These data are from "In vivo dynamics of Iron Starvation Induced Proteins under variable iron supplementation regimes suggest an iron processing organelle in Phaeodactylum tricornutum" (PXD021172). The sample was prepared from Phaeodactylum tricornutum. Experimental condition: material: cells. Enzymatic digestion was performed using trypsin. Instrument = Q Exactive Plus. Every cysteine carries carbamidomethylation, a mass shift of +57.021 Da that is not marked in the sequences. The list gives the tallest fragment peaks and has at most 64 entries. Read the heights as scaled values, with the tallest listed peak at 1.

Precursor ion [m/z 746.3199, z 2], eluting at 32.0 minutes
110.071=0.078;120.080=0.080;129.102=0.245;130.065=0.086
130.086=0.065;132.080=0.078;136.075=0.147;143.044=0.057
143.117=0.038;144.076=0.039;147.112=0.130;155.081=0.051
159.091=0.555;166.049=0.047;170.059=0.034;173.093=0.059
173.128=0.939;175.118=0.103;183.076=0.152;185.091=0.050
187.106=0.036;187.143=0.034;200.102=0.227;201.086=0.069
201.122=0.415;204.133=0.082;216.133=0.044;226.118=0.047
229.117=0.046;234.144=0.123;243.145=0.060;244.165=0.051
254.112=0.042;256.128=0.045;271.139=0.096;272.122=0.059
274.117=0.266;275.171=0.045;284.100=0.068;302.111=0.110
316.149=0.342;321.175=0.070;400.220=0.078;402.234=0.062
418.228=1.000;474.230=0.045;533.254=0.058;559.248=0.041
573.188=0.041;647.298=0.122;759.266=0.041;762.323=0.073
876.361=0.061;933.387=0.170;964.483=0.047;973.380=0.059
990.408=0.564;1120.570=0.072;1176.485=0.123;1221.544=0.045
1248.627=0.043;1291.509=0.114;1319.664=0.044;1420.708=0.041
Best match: SLDWGGNDNDPSSK
Match confidence: 99%
Lower-ranked matches: nothing close
Modified residues: none | Theoretical neutral mass: 1490.6274 Da | Error: -1.4 ppm | Cleavages seen: 12 of 13 | Source protein: AAA+ ATPase domain-containing protein (PHATRDRAFT_42728, B7FPB9) | Location: 139-152 | Organism: Phaeodactylum tricornutum | Residues whose order the peaks leave open: S1-L2
Fragment assignments: y1-H2O (129.102) | y1-NH3 (130.086) | y1 (147.112) | immonium W (159.091) | a2 (173.128) | PS internal (185.091) | b2 (201.122) | y2-H2O (216.133) | LD internal (229.117) | y2 (234.144) | PSS-H2O internal (254.112) | PSS internal (272.122) | DW-CO internal (274.117) | DW internal (302.111) | b3 (316.149) | y3 (321.175) | y4-H2O (400.220) | y4 (418.228) | y5 (533.254) | b5 (559.248) | y6 (647.298) | y7 (762.323) | y8 (876.361) | y9 (933.387) | y10-NH3 (973.380) | y10 (990.408) | y11 (1176.485) | y12 (1291.509)